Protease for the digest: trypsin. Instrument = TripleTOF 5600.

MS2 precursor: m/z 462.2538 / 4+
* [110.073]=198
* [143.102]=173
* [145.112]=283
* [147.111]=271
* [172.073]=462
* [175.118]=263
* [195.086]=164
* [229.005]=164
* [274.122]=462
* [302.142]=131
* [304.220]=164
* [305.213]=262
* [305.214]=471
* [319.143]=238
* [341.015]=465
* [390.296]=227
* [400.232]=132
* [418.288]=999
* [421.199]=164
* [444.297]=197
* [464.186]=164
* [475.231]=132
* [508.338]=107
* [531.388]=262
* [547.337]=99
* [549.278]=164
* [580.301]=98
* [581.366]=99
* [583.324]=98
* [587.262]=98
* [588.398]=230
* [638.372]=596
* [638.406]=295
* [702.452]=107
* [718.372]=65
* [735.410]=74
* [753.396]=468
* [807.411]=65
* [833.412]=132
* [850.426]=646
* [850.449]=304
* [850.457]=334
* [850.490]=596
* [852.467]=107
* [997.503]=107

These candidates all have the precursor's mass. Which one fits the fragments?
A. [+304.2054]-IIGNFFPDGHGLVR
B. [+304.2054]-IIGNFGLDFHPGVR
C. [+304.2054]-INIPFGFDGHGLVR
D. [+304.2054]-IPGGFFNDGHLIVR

A
Per candidate, the matched b and y ions number 9 for A, 5 for B, 4 for C and 1 for D.

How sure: 99%
What each peak is:
ion	m/z
y6	638.372
y7	753.396
y8	850.449
y1	175.118
intact tag	305.213
b2	531.388
b3	588.398
a1	390.296
H immonium	110.073
y4	444.297
internal PDGHG	464.186
y8-NH3	833.412
b4	702.452
y9	997.503